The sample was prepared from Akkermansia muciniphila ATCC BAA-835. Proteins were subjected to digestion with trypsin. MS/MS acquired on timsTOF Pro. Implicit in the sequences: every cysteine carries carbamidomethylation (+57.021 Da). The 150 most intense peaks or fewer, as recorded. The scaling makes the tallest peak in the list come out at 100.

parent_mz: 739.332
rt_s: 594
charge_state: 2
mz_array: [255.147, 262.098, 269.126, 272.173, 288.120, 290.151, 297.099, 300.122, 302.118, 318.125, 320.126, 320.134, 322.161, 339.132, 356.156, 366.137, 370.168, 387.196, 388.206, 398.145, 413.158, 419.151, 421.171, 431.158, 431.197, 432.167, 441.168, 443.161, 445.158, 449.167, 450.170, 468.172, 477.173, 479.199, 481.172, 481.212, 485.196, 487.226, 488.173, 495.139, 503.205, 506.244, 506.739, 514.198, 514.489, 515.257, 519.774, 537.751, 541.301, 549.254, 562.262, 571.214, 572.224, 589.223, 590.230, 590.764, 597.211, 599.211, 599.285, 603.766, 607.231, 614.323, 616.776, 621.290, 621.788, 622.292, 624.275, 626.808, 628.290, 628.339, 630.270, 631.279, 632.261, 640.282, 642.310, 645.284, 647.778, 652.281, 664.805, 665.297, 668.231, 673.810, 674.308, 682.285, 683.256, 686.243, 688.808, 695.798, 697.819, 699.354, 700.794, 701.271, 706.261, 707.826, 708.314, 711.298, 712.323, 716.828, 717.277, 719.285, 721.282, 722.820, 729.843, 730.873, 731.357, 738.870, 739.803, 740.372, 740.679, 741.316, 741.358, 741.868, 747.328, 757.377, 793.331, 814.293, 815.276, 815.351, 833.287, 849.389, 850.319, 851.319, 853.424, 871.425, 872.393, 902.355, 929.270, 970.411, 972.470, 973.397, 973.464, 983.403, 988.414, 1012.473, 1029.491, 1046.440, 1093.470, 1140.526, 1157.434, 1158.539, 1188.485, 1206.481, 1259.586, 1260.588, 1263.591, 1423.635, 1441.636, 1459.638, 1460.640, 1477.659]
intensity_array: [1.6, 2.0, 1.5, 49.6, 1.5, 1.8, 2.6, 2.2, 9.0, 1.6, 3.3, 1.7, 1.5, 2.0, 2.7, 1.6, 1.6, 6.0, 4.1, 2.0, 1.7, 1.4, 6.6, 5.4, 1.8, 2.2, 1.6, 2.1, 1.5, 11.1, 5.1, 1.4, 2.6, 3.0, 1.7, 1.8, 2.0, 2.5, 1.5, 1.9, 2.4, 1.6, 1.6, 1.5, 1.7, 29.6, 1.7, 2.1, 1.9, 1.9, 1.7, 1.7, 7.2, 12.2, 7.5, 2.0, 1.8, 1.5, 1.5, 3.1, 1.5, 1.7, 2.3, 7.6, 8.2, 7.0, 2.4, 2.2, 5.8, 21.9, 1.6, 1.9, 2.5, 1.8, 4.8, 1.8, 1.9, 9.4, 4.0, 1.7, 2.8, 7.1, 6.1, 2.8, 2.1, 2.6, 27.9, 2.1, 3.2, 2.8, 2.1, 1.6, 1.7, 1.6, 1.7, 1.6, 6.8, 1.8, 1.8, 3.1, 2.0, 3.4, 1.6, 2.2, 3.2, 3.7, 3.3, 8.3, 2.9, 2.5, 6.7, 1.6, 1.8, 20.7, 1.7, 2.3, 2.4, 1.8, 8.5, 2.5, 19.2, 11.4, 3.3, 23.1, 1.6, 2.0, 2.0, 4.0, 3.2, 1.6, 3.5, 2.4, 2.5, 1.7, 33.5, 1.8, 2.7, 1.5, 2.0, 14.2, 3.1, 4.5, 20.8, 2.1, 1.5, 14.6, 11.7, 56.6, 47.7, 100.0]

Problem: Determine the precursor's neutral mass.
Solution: The neutral mass is 1476.649 Da, from (m/z − 1.00728) × 2.

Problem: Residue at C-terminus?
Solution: It is arginine (R).

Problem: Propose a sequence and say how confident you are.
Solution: MSTEGTNEIQDPR (prob. 0.99)

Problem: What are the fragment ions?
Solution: y2 at 272.173 | y3 at 387.196 | y4 at 515.257 | y5 at 628.339 | y6 at 757.377 | y7 at 871.425 | y8 at 972.470 | y9 at 1029.491 | y10 at 1158.539 | y11 at 1259.586 | y12 2+ at 673.810 | b3 at 320.126 | b4 at 449.167 | b6 at 607.231 | b7 at 721.282 | b8 at 850.319 | b11 at 1206.481 | y2-NH3 at 255.147 | y3-NH3 at 370.168 | y7-H2O at 853.424 | y9-NH3 at 1012.473 | y9-H2O 2+ at 506.244 | y9-NH3 2+ at 506.739 | y10-H2O at 1140.526 | y11-H2O 2+ at 621.290 | y11-NH3 2+ at 621.788 | y12-H2O 2+ at 664.805 | y12-NH3 2+ at 665.297 | b3-H2O at 302.118 | b4-H2O at 431.158 | b5-H2O at 488.173 | b6-H2O at 589.223 | b8-NH3 at 833.287 | b11-H2O at 1188.485 | a4 at 421.171 | precursor at 1477.659 | int. TEG at 288.120 | b4 isotope at 450.170 | b6-H2O isotope at 590.230 | y11-NH3 2+ isotope at 622.292 | y12 2+ isotope at 674.308 | b8 isotope at 851.319 | y11 isotope at 1260.588

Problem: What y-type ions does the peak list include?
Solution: y2, y3, y4, y5, y6, y7, y8, y9, y10, y11 and y12.

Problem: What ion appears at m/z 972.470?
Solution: m/z 972.470, ion y8, the last 8 residues (TNEIQDPR), charge 1+.

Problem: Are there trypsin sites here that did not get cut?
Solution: No missed cleavages.

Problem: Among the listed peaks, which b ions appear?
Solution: b3, b4, b6, b7, b8 and b11.